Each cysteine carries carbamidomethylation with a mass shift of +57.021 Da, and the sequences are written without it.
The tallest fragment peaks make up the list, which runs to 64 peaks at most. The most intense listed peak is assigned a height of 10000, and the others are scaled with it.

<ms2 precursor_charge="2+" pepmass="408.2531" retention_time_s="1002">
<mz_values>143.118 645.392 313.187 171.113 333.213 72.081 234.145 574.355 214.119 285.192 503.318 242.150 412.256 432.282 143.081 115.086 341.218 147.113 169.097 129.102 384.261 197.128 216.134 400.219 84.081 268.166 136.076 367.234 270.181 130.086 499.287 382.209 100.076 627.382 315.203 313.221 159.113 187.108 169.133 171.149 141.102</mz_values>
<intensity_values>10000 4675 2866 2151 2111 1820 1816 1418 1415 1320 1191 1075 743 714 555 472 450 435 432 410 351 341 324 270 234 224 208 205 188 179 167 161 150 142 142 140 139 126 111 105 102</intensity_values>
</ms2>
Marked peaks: 72.081 imm V, 84.081 imm K-NH3, 115.086 int. AA-CO, 129.102 y1-H2O, 130.086 y1-NH3, 143.081 int. AA, 143.118 a2, 147.113 y1, 159.113 int. VS-CO, 169.097 int. VS-H2O, 171.113 b2, 187.108 int. VS, 214.119 int. AAA, 216.134 y2-H2O, 234.145 y2, 242.150 b3, 270.181 int. AVV, 285.192 a4, 313.187 b4, 315.203 y3-H2O, 333.213 y3, 341.218 int. AAVV, 432.282 y4, 503.318 y5, 574.355 y6, 627.382 y7-H2O, 645.392 y7
Plausible peptides:
- AVAAAVVSK (99%)
Mass error: +0.5 ppm | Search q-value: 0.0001 | From protein: Dihydrolipoamide acetyltransferase component of pyruvate dehydrogenase complex (KIW84_065047, A0A9D5A927) | Taxon: Pisum sativum | Observed mass: 814.492 Da

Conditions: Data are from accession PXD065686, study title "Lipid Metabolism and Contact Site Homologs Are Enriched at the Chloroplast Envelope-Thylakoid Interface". Material from Lathyrus oleraceus was analysed. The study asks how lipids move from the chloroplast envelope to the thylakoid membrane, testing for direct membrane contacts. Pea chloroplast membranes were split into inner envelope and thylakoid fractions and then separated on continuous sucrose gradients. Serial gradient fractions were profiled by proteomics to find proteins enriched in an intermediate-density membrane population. Conditions of this sample: material: chloroplast membrane fraction; extract: sucrose gradient membrane fraction, in-gel tryptic digest. Peptides were produced with trypsin as the protease. Source instrument: Orbitrap Eclipse.